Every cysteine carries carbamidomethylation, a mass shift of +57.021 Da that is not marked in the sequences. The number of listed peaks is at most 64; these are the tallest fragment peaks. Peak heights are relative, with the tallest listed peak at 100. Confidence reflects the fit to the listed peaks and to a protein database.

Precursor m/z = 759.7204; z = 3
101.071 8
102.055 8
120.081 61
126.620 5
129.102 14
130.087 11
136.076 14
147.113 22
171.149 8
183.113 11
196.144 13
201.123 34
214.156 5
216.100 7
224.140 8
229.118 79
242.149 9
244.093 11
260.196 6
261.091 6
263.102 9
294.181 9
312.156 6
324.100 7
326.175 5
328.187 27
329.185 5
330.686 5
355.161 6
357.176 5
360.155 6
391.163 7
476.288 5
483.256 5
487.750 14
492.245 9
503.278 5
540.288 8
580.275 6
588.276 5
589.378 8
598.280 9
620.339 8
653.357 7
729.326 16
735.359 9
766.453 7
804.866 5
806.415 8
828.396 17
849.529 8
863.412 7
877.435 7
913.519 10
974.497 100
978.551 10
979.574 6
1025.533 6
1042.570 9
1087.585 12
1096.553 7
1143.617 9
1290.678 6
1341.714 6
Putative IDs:
* IDVVEMFDQLIPAADKDMVK | near certain, 99%
Chemical formula: C101H165N23O32S2
Monoisotopic mass: 2276.1432 Da
Error: -1.7 ppm
Intensity explained: 65%
Bond coverage: 10 of 19
Protein: Dihydrolipoyl dehydrogenase (lpdA, A0A191W1L6)
Location: 201-220
Residues whose order the peaks leave open: I1-D2, V4-L10, D17-V19
Ions assigned: 101.071 immonium Q; 102.055 immonium E; 120.081 immonium F; 129.102 y1-H2O+; 130.087 y1-NH3+; 147.113 y1+; 201.123 a2+; 214.156 internal QL-CO; 216.100 internal DQ-CO; 229.118 b2+; 242.149 internal QL; 244.093 internal DQ; 261.091 internal EM; 263.102 internal FD; 328.187 b3+; 355.161 internal PAAD; 357.176 internal DQL; 360.155 internal VEM; 391.163 internal FDQ; 483.256 internal PAADK; 487.750 y9++; 492.245 y4+; 598.280 internal PAADKD; 620.339 y5+; 735.359 y6+; 806.415 y7+; 877.435 y8+; 974.497 y9+; 1087.585 y10+

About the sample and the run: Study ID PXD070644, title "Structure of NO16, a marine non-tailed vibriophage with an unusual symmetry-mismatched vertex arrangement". Organisms in this study: Vibrio anguillarum and Elsinorevirus NO16. Recorded for this sample: material: SDS-PAGE gel band (60 kDa) of purified phage preparation; extract: in-gel trypsin digestion. The protease used was trypsin. Measured on Orbitrap Exploris 240 (HCD).